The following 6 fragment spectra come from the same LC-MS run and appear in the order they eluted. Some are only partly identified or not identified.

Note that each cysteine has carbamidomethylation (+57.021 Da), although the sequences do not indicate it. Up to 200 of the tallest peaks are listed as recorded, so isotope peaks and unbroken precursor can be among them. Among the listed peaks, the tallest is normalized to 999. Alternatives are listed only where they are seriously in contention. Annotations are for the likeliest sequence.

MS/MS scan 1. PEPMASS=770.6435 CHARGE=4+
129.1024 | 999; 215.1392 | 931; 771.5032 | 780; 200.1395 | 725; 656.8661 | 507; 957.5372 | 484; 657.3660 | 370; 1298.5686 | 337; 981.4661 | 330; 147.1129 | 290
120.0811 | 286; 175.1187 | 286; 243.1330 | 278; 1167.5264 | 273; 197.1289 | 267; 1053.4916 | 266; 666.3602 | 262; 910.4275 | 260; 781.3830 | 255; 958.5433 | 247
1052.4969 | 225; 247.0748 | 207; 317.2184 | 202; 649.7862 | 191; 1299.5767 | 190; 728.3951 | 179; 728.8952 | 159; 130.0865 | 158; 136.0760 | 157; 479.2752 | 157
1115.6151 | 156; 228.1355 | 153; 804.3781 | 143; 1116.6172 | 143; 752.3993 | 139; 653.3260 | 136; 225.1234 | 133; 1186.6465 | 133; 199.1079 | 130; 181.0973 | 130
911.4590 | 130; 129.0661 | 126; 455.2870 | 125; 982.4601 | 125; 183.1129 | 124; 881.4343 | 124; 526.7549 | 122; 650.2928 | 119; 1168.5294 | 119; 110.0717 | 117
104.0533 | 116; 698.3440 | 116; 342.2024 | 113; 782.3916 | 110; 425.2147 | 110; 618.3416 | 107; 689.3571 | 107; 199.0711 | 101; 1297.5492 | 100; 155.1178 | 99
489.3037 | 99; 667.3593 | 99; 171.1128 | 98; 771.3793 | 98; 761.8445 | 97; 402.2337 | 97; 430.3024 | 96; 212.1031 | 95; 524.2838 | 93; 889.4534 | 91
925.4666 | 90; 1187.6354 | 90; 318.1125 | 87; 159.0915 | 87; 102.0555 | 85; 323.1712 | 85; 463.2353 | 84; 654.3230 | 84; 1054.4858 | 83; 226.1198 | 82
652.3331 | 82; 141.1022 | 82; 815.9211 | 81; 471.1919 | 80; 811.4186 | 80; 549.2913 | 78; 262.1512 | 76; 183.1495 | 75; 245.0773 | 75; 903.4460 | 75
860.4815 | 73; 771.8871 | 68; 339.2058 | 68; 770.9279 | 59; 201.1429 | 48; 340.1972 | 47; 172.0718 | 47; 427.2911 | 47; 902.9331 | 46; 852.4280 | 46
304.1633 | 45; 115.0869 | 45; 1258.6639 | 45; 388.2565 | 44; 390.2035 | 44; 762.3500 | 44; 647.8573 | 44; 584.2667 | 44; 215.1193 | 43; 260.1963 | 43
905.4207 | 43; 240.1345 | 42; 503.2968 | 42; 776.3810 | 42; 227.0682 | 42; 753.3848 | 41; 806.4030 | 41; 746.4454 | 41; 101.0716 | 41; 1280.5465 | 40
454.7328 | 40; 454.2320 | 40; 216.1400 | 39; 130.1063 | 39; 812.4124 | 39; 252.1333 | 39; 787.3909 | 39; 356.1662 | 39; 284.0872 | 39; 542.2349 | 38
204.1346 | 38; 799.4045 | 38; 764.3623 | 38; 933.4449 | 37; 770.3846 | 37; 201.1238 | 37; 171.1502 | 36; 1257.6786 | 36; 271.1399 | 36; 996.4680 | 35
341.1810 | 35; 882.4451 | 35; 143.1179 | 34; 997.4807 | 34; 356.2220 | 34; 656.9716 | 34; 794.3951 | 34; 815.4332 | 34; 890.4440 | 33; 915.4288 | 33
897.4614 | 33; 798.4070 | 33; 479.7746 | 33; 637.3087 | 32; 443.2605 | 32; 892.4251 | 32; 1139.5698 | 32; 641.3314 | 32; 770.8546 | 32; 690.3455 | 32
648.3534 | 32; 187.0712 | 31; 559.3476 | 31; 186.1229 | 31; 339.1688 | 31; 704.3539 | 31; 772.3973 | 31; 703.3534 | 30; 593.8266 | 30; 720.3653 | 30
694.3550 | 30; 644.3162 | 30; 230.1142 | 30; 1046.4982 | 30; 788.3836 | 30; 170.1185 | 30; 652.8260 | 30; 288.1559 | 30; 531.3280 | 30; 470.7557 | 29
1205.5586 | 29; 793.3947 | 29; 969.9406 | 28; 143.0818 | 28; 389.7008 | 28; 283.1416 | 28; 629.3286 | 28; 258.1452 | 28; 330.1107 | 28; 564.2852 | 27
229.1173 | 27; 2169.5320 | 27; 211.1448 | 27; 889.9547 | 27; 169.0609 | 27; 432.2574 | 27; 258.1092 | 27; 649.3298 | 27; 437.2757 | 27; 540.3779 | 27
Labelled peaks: y1 +K 147.1129, y2 +L 260.1963, y3 +G 317.2184, y4 +A 388.2565, y5 +T 489.3037, y6 +E 618.3416, y7 +K 746.4454, y8 +N 860.4815, y9 +P 957.5372, y9²⁺ 479.2752, y11 +GT 1115.6151, y12 +A 1186.6465, y12²⁺ 593.8266, y13 +A 1257.6786, y15²⁺ +PT 728.3951, y17²⁺ +SS 815.4332, b2 +NI 228.1355, b4 +KS 443.2605, b6 +M(+15.99)W 776.3810, b7 +E 905.4207, b11²⁺ 652.3331, y1-H2O 129.1024, y1-NH3 130.0865, y9-NH3²⁺ 470.7557, y11-H2O²⁺ 549.2913, b3-NH3 339.2058, b14-NH3²⁺ 804.3781, b15-H2O²⁺ 852.4280, b16-H2O²⁺ 902.9331, b16-NH3²⁺ 903.4460, b20-NH3²⁺ 1053.4916, a2 200.1395, internal-AGT-H2O 212.1031, internal-AGT 230.1142, internal-GNV 271.1399, internal-PNK 340.1972, internal-PTAA 341.1810, internal-PNKETA 641.3314, imm. E 102.0555, imm. M 104.0533, imm. F 120.0811, imm. W 159.0915, y1-H2O iso1 130.1063, a2 iso1 201.1429, y9²⁺ iso1 479.7746, y15²⁺ iso1 728.8952, y9 iso1 958.5433, y11 iso1 1116.6172
Assignment: NIKSM(+15.99)WEKGNVFSSPTAAGTPNKETAGLK (prob. 0.99)
Share of listed intensity explained: 32%
Backbone bonds with an ion: 19 of 28

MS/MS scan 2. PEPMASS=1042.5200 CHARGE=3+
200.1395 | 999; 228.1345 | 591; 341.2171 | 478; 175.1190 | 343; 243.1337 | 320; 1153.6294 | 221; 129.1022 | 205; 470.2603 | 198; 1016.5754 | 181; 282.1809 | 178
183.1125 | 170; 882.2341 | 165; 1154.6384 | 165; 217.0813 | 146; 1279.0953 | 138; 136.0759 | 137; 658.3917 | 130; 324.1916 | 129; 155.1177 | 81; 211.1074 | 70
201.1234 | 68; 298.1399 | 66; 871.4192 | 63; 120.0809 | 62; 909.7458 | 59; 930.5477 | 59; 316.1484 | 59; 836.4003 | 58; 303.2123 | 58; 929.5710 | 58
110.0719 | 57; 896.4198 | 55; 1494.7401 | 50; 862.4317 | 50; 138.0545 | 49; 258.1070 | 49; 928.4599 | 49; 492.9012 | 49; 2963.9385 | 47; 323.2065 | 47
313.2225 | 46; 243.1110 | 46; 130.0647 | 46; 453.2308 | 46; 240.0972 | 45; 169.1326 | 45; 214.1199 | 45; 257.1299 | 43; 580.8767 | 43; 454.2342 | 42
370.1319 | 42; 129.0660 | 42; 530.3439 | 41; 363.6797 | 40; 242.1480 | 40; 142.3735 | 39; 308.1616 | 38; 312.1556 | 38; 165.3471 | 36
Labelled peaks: y1 +R 175.1190, y2 +K 303.2123, y4 +NI 530.3439, y5 +Q 658.3917, y8 +SAL 929.5710, y9 +S 1016.5754, y10 +H 1153.6294, y14²⁺ 836.4003, y16²⁺ +LA 928.4599, y22²⁺ 1279.0953, b2 +NL 228.1345, b3 +L 341.2171, b4 +E 470.2603, y13-NH3 1494.7401, b2-NH3 211.1074, b3-H2O 323.2065, b3-NH3 324.1916, b4-NH3 453.2308, a2 200.1395, a3 313.2225, internal-SE 217.0813, internal-EQ-H2O 240.0972, internal-LQ 242.1480, internal-LE 243.1337, internal-EQ 258.1070, internal-EVS-H2O 298.1399, internal-EVS 316.1484, imm. H 110.0719, y10 iso1 1154.6384
Assignment: NLLEVSEVEQELACQN(+0.98)DHSSALQNIKR (prob. 0.40); or NLLEVSEVEQELACQNDHSSALQNIKR as its M+1 isotope (prob. 0.20); or NLLEVSEVEQELACQ(+0.98)NDHSSALQNIKR (prob. 0.20)

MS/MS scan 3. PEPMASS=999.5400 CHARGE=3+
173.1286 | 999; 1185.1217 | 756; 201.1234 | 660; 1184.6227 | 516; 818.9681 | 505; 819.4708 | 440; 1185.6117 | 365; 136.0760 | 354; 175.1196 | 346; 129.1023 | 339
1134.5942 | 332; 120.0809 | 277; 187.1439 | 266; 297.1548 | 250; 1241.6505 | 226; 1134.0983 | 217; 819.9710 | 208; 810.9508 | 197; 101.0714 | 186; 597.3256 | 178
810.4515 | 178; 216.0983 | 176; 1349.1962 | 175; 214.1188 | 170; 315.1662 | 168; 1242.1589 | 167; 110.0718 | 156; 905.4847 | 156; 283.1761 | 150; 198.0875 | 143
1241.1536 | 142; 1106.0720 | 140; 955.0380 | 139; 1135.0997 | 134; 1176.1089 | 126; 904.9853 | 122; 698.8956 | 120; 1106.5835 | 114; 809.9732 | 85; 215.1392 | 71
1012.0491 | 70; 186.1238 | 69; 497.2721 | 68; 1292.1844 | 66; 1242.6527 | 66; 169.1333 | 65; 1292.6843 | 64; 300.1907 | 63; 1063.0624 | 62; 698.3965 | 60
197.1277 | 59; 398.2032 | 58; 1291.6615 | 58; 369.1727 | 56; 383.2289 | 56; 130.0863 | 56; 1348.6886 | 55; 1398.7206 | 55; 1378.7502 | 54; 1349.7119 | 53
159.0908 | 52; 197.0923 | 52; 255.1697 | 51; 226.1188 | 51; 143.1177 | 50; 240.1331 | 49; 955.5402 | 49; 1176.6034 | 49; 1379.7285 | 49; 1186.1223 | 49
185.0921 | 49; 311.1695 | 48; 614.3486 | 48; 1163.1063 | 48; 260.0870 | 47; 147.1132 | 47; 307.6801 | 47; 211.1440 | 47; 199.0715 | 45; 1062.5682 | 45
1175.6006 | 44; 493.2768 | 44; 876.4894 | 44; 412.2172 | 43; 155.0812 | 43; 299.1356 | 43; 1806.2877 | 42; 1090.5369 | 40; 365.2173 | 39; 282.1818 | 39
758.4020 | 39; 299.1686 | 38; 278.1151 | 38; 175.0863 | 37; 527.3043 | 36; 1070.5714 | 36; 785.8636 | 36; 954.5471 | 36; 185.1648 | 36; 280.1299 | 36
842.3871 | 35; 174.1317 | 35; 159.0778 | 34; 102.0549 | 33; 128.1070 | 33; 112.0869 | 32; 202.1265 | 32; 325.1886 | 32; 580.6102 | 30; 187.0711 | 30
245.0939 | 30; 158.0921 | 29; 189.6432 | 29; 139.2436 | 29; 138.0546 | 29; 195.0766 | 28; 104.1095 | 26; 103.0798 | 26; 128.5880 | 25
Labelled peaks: y1 +R 175.1196, y4 +PWR 614.3486, y4²⁺ 307.6801, y12²⁺ 698.3965, y14²⁺ +QL 818.9681, y15²⁺ +D 876.4894, y16²⁺ +G 904.9853, y21²⁺ 1134.0983, y22²⁺ +T 1184.6227, y23²⁺ +I 1241.1536, y25²⁺ +NT 1348.6886, b2 +TV 201.1234, b3 +V 300.1907, y1-NH3 158.0921, y4-NH3 597.3256, y4-NH3²⁺ 299.1686, y12-NH3 1378.7502, y14-H2O²⁺ 809.9732, y14-NH3²⁺ 810.4515, y22-H2O²⁺ 1175.6006, y22-NH3²⁺ 1176.1089, b3-H2O 282.1818, b5-H2O 497.2721, a2 173.1286, internal-TG 159.0778, internal-VP-CO 169.1333, internal-VN-CO 186.1238, internal-TI-CO 187.1439, internal-VP 197.1277, internal-NT-H2O 198.0875, internal-LP 211.1440, internal-VN 214.1188, internal-TI 215.1392, internal-NT 216.0983, internal-VNT-H2O 297.1548, internal-VNT 315.1662, internal-SVVP 383.2289, imm. Q 101.0714, imm. R-NH3 112.0869, imm. W 159.0908, a2 iso1 174.1317, b2 iso1 202.1265, y12²⁺ iso1 698.8956, y14-NH3²⁺ iso1 810.9508, y14²⁺ iso1 819.4708, y14²⁺ iso2 819.9710, y16²⁺ iso1 905.4847, y21²⁺ iso1 1134.5942, y21²⁺ iso2 1135.0997, y22-NH3²⁺ iso1 1176.6034, y22²⁺ iso1 1185.1217, y23²⁺ iso1 1241.6505, y23²⁺ iso2 1242.1589, y23²⁺ iso3 1242.6527, y25²⁺ iso1 1349.1962
Assignment: TVVNTITGSTNVGDQLPTGQLSVVPWRR as its M+1 isotope (prob. 0.70); or TVVNTITGSTN(+0.98)VGDQLPTGQLSVVPWRR (prob. 0.15)

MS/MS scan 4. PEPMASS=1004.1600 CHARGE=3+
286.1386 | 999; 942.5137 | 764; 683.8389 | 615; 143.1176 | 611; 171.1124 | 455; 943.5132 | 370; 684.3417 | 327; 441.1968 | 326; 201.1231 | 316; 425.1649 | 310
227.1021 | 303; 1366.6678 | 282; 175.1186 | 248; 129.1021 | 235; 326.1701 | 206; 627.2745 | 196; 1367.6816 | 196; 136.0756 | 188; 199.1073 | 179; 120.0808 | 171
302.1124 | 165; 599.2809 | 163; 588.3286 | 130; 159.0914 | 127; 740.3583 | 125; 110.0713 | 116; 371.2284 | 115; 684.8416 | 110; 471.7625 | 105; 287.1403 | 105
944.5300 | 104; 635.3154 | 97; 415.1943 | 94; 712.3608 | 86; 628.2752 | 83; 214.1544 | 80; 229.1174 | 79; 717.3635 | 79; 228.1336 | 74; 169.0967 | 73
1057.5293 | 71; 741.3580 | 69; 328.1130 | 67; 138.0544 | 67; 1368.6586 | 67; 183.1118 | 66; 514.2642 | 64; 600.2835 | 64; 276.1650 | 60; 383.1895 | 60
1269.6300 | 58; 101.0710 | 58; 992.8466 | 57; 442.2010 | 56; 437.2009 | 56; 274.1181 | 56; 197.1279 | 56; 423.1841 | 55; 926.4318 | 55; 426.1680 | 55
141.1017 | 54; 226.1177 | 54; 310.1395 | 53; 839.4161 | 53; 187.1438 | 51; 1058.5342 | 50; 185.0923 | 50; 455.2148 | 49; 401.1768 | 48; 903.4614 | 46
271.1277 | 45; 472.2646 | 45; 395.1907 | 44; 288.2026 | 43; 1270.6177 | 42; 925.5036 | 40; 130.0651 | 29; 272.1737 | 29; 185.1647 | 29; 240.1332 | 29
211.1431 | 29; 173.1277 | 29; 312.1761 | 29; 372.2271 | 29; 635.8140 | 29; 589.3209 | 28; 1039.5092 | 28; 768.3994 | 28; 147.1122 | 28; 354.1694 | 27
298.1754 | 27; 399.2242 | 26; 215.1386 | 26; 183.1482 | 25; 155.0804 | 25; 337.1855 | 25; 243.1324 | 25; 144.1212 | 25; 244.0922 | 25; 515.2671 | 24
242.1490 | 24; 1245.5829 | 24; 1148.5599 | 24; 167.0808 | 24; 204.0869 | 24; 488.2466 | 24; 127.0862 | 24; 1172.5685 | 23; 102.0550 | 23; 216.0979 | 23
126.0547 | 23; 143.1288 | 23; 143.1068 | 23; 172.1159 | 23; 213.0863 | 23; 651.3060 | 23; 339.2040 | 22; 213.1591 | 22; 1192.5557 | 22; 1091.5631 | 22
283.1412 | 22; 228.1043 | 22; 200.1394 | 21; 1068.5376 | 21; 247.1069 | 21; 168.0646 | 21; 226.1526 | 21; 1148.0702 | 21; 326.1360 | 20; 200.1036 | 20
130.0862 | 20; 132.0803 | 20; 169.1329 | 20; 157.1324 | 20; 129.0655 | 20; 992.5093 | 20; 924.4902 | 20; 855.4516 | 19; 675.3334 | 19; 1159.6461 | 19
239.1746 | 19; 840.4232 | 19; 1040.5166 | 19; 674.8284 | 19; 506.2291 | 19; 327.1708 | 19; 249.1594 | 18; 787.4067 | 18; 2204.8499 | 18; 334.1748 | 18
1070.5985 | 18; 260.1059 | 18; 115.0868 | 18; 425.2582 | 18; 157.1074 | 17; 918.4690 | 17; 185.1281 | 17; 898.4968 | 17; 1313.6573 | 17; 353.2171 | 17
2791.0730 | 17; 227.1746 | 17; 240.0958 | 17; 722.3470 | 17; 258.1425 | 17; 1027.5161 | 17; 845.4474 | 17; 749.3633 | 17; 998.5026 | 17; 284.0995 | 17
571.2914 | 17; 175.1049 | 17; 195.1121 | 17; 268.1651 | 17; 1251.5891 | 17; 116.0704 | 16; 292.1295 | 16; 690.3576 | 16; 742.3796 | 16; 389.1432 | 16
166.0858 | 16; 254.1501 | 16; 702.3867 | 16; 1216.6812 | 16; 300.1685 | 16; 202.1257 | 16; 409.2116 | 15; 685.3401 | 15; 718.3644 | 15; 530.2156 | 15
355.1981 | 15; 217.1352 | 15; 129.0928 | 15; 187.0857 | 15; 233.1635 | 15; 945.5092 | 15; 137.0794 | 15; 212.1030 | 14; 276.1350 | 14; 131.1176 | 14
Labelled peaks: y1 +R 175.1186, y2 +H 312.1761, y3 +I 425.2582, y4 +Y 588.3286, y5 +E 717.3635, y6 +K 845.4474, y7 +P 942.5137, y7²⁺ 471.7625, y8 +D 1057.5293, y9 +D 1172.5685, y10 +P 1269.6300, y10²⁺ 635.3154, y11 +P 1366.6678, y11²⁺ 683.8389, b2 +GL 171.1124, b3 +D 286.1386, b4 +I 399.2242, b8 839.4161, y1-H2O 157.1074, y4-NH3 571.2914, y7-H2O 924.4902, y7-NH3 925.5036, y10-H2O 1251.5891, y11-H2O²⁺ 674.8284, y11-NH3²⁺ 675.3334, a2 143.1176, a3 258.1425, a4 371.2284, internal-IP-CO 183.1482, internal-DP-CO 185.0923, internal-IV-CO 185.1647, internal-PP 195.1121, internal-PE-CO 199.1073, internal-VQ-CO 200.1394, internal-LD-CO 201.1231, internal-IP 211.1431, internal-DP 213.0863, internal-IV 213.1591, internal-PK 226.1526, internal-PE 227.1021, internal-VQ 228.1336, internal-LD 229.1174, internal-WI-CO 272.1737, internal-DW-CO 274.1181, internal-QY 292.1295, internal-WI 300.1685, internal-DW 302.1124, internal-DPP 310.1395, internal-DIP 326.1701, internal-PDD 328.1130, internal-PKE-H2O 337.1855, internal-PKE 355.1981, internal-DWI 415.1943, internal-DPPD 425.1649, internal-PEVD 441.1968, internal-DIPE 455.2148, internal-VDWI 514.2642, internal-PEVDW 627.2745, internal-PEVDWI 740.3583, internal-PKEYIH 768.3994, imm. Q 101.0710, imm. E 102.0550, imm. H 110.0713, imm. Y 136.0756, imm. W 159.0914, imm. Y iso1 137.0794, a2 iso1 144.1212, b2 iso1 172.1159, internal-LD-CO iso1 202.1257, internal-PE iso1 228.1043, b3 iso1 287.1403, internal-DIP iso1 327.1708, internal-DPPD iso1 426.1680, internal-PEVD iso1 442.2010, y7²⁺ iso1 472.2646, internal-VDWI iso1 515.2671, internal-PEVDW iso1 628.2752, y10²⁺ iso1 635.8140, y11²⁺ iso1 684.3417, y11²⁺ iso2 684.8416, y11²⁺ iso3 685.3401, y5 iso1 718.3644, internal-PEVDWI iso1 741.3580, b8 iso1 840.4232, y7 iso1 943.5132, y8 iso1 1058.5342, y11 iso1 1367.6816
Assignment: GLDIPEVDWIVQYDPPDDPKEYIHR as its M+1 isotope (prob. 0.90)
Share of listed intensity explained: 73%
Backbone bonds with an ion: 15 of 24

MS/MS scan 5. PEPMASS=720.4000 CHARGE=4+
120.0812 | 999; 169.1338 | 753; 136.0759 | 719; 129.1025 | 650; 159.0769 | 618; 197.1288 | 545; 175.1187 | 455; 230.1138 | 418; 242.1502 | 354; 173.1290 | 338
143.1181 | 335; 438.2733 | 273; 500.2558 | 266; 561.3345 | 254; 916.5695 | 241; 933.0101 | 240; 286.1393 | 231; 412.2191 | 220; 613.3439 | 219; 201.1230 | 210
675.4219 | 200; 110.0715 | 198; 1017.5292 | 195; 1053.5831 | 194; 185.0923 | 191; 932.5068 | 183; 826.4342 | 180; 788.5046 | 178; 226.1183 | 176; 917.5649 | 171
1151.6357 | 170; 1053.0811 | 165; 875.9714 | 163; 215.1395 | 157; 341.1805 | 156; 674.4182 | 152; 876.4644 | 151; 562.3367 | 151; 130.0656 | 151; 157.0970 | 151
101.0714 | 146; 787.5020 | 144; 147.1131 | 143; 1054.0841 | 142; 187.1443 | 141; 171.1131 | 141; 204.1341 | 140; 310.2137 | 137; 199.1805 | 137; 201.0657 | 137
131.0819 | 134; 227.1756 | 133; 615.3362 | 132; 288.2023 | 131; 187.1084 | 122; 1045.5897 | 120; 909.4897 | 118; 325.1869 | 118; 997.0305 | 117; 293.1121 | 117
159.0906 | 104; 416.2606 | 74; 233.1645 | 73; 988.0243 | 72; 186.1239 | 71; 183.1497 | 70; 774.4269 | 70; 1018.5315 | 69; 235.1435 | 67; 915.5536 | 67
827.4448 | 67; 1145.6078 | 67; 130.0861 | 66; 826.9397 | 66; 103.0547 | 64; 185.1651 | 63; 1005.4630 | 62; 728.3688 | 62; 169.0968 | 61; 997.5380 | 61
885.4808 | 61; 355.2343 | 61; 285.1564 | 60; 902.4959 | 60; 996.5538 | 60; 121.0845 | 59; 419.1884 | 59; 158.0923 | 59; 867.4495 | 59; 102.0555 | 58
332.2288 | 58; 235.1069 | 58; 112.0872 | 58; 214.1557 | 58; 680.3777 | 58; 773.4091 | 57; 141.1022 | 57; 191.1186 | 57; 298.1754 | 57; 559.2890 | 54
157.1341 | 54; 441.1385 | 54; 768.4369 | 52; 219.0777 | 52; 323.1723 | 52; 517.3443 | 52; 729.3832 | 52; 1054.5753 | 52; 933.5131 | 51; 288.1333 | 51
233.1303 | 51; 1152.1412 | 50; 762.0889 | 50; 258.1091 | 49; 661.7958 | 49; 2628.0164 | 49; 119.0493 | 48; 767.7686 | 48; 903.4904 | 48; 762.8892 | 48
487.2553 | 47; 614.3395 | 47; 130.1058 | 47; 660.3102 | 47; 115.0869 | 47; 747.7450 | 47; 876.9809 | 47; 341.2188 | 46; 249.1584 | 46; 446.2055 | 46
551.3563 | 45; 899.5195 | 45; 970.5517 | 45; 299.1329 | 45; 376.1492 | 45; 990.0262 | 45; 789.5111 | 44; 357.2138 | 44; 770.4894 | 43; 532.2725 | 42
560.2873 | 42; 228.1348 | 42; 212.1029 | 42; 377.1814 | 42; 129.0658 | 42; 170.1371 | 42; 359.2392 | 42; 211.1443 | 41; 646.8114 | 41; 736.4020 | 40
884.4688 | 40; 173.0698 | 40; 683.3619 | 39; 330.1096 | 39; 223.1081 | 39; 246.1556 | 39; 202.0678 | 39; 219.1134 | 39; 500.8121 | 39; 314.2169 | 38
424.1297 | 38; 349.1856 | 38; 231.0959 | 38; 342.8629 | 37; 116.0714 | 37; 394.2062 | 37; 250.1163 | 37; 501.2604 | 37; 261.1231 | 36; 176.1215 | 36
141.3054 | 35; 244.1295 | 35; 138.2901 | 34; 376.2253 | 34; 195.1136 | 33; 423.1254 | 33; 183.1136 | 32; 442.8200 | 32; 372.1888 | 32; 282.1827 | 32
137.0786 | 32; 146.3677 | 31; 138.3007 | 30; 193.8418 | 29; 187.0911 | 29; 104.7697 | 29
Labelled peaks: y1 +K 147.1131, y2 +G 204.1341, y3 +K 332.2288, y5 +GK 517.3443, y8 +QQE 902.4959, y9 +D 1017.5292, y10 +K 1145.6078, y12²⁺ +TL 680.3777, y14²⁺ +YE 826.4342, y15²⁺ +V 875.9714, y16²⁺ +I 932.5068, y17²⁺ +Q 996.5538, y18²⁺ +I 1053.0811, y20³⁺ +PV 767.7686, b2 +TG 159.0769, b3 +A 230.1138, b4 +F 377.1814, b8 773.4091, y1-H2O 129.1025, y1-NH3 130.0861, y2-H2O 186.1239, y2-NH3 187.1084, y3-H2O 314.2169, y8-NH3 885.4808, y9-H2O²⁺ 500.2558, y13-NH3²⁺ 736.4020, y15-NH3²⁺ 867.4495, y17-NH3²⁺ 988.0243, b3-H2O 212.1029, b5-H2O 446.2055, b6-H2O 559.2890, a2 131.0819, a4 349.1856, internal-SIP 298.1754, internal-IPV 310.2137, internal-VIQ 341.2188, internal-IQI 355.2343, internal-LKD 357.2138, internal-KDQ 372.1888, internal-IVY 376.2253, internal-PVIQ 438.2733, internal-PVIQI 551.3563, imm. Q 101.0714, imm. E 102.0555, imm. F 120.0812, imm. Y 136.0759, imm. F iso1 121.0845, y1-H2O iso1 130.1058, imm. Y iso1 137.0786, b6-H2O iso1 560.2873, y14²⁺ iso1 826.9397, y14²⁺ iso2 827.4448, y16²⁺ iso1 933.0101, y16²⁺ iso2 933.5131, y9 iso1 1018.5315, y18²⁺ iso1 1053.5831, y18²⁺ iso2 1054.0841
Assignment: TGAFSIPVIQIVYETLKDQQEGKKGK as its M+1 isotope (prob. 0.90)
Share of listed intensity explained: 39%
Backbone bonds with an ion: 17 of 25

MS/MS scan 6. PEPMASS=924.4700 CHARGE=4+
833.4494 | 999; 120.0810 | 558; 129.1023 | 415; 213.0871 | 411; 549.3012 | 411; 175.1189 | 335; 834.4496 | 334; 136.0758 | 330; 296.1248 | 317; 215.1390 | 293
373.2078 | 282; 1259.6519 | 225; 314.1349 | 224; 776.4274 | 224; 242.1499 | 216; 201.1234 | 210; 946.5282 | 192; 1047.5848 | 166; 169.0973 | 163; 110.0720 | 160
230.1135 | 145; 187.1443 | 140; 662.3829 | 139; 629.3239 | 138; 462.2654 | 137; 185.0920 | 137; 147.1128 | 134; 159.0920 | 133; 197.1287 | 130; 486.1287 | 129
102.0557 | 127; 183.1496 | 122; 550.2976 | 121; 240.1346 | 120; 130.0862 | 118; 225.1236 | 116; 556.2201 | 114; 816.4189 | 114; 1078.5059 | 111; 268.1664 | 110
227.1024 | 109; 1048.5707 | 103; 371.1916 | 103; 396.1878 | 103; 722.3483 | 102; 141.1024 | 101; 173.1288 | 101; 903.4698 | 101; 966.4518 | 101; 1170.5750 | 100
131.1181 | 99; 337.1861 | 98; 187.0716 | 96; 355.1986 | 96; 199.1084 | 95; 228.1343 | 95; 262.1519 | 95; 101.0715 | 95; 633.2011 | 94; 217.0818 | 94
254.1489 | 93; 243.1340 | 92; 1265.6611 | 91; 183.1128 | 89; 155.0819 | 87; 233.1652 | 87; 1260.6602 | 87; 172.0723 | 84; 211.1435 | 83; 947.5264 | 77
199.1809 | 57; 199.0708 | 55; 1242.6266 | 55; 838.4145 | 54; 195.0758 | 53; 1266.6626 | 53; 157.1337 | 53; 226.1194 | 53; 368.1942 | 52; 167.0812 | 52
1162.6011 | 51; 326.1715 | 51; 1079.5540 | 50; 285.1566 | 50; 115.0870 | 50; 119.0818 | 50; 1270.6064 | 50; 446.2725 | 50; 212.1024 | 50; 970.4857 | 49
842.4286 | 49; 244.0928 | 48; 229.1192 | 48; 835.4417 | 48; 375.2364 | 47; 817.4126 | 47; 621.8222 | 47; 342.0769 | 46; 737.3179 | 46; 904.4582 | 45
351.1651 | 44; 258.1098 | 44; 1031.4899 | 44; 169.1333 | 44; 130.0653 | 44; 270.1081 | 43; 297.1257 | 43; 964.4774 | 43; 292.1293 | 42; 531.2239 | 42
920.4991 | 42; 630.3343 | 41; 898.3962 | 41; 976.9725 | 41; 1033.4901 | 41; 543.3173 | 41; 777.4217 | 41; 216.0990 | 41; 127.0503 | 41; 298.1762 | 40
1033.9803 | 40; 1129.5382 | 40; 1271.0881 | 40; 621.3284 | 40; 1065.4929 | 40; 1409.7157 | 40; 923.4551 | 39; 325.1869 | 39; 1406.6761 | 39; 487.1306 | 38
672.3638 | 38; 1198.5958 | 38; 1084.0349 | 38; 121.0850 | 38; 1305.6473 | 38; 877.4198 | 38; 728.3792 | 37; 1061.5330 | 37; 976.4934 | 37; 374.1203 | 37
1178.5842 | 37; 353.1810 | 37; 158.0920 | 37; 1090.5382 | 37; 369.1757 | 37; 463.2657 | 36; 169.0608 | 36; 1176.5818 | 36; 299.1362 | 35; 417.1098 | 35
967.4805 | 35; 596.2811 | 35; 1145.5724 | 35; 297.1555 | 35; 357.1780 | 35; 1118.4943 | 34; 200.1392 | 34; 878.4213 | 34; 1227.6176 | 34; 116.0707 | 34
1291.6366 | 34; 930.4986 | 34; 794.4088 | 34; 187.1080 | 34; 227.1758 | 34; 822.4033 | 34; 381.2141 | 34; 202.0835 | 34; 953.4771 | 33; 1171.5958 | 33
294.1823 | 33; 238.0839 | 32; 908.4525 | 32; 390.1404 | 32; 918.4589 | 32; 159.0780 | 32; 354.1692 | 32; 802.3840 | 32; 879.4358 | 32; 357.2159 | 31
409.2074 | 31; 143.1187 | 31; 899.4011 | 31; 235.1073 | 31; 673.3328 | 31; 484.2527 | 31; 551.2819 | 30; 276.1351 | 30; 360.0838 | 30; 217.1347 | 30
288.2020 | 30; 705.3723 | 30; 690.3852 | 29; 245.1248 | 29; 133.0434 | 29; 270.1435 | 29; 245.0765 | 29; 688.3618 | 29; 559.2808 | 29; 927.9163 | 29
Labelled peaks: y1 +R 175.1189, y2 +S 262.1519, y3 +L 375.2364, y4 +S 462.2654, y5 +S 549.3012, y6 +L 662.3829, y7 +N 776.4274, y8 +G 833.4494, y9 +I 946.5282, y10 +T 1047.5848, y11 +D 1162.6011, y12 +P 1259.6519, b2 +EI 243.1340, y1-NH3 158.0920, y2-NH3 245.1248, y8-NH3 816.4189, y11-NH3 1145.5724, y12-NH3 1242.6266, y12-H2O²⁺ 621.3284, y12-NH3²⁺ 621.8222, y18-NH3²⁺ 970.4857, b2-H2O 225.1236, b4-H2O 396.1878, b5-H2O 556.2201, b8-H2O 898.3962, a1 102.0557, a2 215.1390, internal-IGN 285.1566, internal-PDT-H2O 296.1248, internal-PDT 314.1349, internal-DLP 326.1715, internal-DLQ 357.1780, imm. Q 101.0715, imm. H 110.0720, imm. C(cam) 133.0434, internal-PDT-H2O iso1 297.1257, y4 iso1 463.2657, y8 iso1 834.4496, b8-H2O iso1 899.4011, y9 iso1 947.5264, y12 iso1 1260.6602
Assignment: EIGNCTQITNLDLQHNELLDLPDTIGNLSSLSR as its M+1 isotope (prob. 0.85)
Share of listed intensity explained: 35%
Backbone bonds with an ion: 13 of 32

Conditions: Organism of origin: Homo sapiens. Proteome profiling of primary human dermal fibroblasts and endothelial cells stimulated with interleukin 1-beta, fractionated into secreted, cytoplasmic and nuclear proteins, to define cell type-specific inflammatory signatures. This dataset holds the nuclear protein fraction of stimulated fibroblasts only. The enzyme used for digestion was trypsin. Fragmentation by HCD.